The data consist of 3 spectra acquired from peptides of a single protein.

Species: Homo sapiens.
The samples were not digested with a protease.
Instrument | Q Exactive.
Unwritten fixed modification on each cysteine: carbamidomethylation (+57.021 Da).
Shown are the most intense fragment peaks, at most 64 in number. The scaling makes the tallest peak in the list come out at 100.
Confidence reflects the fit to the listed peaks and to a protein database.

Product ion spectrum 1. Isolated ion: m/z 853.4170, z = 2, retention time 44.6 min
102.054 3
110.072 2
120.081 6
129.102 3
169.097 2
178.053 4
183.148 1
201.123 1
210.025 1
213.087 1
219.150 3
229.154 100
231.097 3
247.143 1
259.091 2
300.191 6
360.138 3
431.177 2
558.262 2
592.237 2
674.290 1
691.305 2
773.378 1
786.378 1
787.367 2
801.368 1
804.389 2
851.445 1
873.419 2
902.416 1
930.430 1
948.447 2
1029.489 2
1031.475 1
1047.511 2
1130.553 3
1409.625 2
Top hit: VFSNGADLSGVTEEAPL, very strong
Fragment annotation:
- Imm-E, 102.054
- Imm-F, 120.081
- internal AP, 169.097
- internal LS, 201.123
- internal TE-H2O, 213.087
- a2, 219.150
- y2, 229.154
- internal TE, 231.097
- b2, 247.143
- internal EE, 259.091
- y3, 300.191
- internal TEE, 360.138
- internal TEEA, 431.177
- b6-H2O, 558.262
- b7, 691.305
- b8-H2O, 786.378
- b8-NH3, 787.367
- b8, 804.389
- b9-H2O, 873.419
- b10-H2O, 930.430
- b10, 948.447
- b11-H2O, 1029.489
- b11, 1047.511
- y11, 1130.553

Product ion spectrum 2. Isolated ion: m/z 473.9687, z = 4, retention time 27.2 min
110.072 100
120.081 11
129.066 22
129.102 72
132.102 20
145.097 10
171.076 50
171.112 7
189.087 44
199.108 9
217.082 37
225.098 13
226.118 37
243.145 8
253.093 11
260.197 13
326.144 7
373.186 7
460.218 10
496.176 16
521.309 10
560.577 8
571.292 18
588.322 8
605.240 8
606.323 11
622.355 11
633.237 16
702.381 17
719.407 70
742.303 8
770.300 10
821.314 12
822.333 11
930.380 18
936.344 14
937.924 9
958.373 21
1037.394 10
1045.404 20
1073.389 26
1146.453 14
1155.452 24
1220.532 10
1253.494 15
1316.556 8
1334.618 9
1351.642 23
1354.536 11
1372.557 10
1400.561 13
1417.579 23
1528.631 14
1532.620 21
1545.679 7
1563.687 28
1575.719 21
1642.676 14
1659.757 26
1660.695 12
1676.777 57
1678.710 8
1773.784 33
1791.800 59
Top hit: TDTSHHDQDHPTFNKI, very strong
Fragment annotation:
- Imm-H, 110.072
- Imm-F, 120.081
- y1, 132.102
- internal PT-CO, 171.112
- a2, 189.087
- internal PT, 199.108
- b2, 217.082
- internal SH, 225.098
- internal NK, 243.145
- internal HD, 253.093
- y2, 260.197
- internal TSH, 326.144
- internal PTFN, 460.218
- internal HDQD, 496.176
- y4, 521.309
- y5, 622.355
- y6-NH3, 702.381
- y6, 719.407
- b9, 1037.394
- b11-H2O, 1253.494
- y11-NH3, 1334.618
- y11, 1351.642
- b12-H2O, 1354.536
- b12, 1372.557
- y13, 1575.719
- y14-NH3, 1659.757
- y14, 1676.777
- y15-H2O, 1773.784
- y15, 1791.800

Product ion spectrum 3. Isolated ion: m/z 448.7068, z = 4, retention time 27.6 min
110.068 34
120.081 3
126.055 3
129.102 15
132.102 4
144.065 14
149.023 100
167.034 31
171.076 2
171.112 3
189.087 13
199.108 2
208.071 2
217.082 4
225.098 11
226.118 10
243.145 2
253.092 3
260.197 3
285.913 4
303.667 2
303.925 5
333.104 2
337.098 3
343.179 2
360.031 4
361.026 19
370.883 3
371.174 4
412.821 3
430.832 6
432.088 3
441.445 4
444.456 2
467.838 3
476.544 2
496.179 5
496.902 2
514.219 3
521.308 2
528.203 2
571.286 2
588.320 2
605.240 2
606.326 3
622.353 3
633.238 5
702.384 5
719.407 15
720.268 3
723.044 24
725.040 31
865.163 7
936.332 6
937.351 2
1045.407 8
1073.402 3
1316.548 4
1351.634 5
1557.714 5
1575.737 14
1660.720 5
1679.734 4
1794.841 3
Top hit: DTSHHDQDHPTFNKI, very strong
Fragment annotation:
- Imm-F, 120.081
- y1, 132.102
- a2, 189.087
- b2, 217.082
- y2, 260.197
- precursor-NH3++++, 444.456
- y12+++, 496.902
- y4, 521.308
- b9-H2O++, 528.203
- y5, 622.353
- y6-NH3, 702.384
- y6, 719.407
- b8, 936.332
- a9, 1045.407
- b9, 1073.402
- y11, 1351.634
- y13-H2O, 1557.714
- y13, 1575.737
- b14, 1660.720

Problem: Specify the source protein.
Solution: Alpha-1-antitrypsin (SERPINA1, P01009).

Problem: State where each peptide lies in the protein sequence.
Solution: TDTSHHDQDHPTFNKI (35-50), DTSHHDQDHPTFNKI (36-50), VFSNGADLSGVTEEAPL (335-351).

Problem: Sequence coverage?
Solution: The peptides include 33 of the 418 residues of the protein (8%).